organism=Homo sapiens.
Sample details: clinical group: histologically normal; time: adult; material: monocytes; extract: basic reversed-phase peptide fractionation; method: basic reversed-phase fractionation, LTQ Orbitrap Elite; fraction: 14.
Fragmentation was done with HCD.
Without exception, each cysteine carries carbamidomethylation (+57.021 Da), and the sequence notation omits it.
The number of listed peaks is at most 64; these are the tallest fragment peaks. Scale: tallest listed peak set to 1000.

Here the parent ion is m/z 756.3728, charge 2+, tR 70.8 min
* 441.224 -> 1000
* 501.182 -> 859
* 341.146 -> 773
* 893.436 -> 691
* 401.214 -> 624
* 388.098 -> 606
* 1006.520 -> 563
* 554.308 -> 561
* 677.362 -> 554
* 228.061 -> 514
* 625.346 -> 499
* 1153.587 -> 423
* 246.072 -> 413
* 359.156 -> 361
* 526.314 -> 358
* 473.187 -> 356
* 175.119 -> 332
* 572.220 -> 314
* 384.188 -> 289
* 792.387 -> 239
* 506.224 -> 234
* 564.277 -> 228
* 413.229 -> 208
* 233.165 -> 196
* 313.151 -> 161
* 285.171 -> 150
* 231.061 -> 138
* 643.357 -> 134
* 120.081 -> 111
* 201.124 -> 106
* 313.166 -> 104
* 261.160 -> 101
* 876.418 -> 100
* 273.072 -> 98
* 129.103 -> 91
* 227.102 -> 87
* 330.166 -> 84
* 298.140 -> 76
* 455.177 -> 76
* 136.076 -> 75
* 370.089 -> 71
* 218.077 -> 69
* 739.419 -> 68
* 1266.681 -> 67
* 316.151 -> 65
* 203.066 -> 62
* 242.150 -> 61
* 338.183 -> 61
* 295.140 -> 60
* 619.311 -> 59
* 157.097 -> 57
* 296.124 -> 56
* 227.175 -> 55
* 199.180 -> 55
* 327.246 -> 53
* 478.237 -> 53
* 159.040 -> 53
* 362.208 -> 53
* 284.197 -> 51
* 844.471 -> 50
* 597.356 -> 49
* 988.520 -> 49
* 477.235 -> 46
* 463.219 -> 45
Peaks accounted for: 120.081 Imm-F, 136.076 Imm-Y, 159.040 b(1), 175.119 y(1), 201.124 internal SL, 218.077 a(2), 227.102 internal PE, 228.061 b(2)-H2O, 233.165 internal LF-CO, 246.072 b(2), 261.160 internal LF, 330.166 internal LTD, 341.146 b(3)-H2O, 359.156 b(3), 362.208 internal FLT, 384.188 y(3)-NH3, 401.214 y(3), 477.235 internal FLTD, 506.224 b(4), 564.277 y(4), 619.311 b(5), 677.362 y(5), 792.387 y(6), 893.436 y(7), 1006.520 y(8), 1153.587 y(9), 1266.681 y(10)
Suggested sequence: (carb)-N(deam)SLFLTDLYPER
ID confidence: high
Elemental formula: C68H102N16O23; Precursor mass error: +0.4 ppm; Intensity explained: 52%; Protein's organism: Homo sapiens; Residues the ladder does not order: P10-E11